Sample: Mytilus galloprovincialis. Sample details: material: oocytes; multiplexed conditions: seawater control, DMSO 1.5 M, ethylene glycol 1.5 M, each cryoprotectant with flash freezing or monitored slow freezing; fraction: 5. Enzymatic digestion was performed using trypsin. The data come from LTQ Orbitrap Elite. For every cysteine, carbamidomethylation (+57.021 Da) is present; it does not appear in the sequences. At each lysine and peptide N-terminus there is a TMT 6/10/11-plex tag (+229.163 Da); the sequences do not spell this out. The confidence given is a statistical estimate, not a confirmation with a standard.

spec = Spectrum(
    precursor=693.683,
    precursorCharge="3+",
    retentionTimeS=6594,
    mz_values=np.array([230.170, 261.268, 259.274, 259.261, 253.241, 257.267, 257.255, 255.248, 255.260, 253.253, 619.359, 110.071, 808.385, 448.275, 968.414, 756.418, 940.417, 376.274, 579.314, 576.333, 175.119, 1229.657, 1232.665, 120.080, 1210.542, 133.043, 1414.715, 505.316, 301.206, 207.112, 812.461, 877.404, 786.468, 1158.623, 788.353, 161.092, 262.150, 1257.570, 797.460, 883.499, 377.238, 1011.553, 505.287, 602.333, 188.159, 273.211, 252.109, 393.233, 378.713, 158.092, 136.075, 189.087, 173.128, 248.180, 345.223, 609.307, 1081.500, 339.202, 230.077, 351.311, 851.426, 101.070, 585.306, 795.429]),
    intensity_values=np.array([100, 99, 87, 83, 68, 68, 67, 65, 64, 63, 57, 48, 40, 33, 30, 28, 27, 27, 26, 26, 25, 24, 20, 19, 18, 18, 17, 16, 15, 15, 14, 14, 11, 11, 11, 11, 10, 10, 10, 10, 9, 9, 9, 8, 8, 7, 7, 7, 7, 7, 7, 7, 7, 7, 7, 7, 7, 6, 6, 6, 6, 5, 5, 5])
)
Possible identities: {"AFMDNCLEIHNEK": "99%"}
Modified residues: only the fixed ones
Chemical formula: C84[13C]8H145N21[15N]2O27S2
Theoretical neutral mass: 2078.0331 Da
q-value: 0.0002
Organism: Mytilus galloprovincialis
Observed mass: 2078.027 Da
Residues the ladder does not order: D4-N5
Identified fragments: 110.07 imm H, 120.08 imm F, 133.04 imm C(cam), 230.17 intact tag, 273.21 a_1, 301.21 b_1, 376.27 y_1, 378.71 y_4^2, 448.28 b_2, 505.32 y_2, 579.31 b_3, 602.33 y_3-NH3, 619.36 y_3, 756.42 y_4, 808.39 b_5, 940.42 a_6, 968.41 b_6, 1081.50 b_7, 1210.54 b_8
Probable second peptide in the scan: FQAPLQEAVR [z=2] - 175.12 y_1, 345.22 y_3, 576.33 b_3, 786.47 b_5, 812.46 y_7, 883.50 y_8, 1011.55 y_9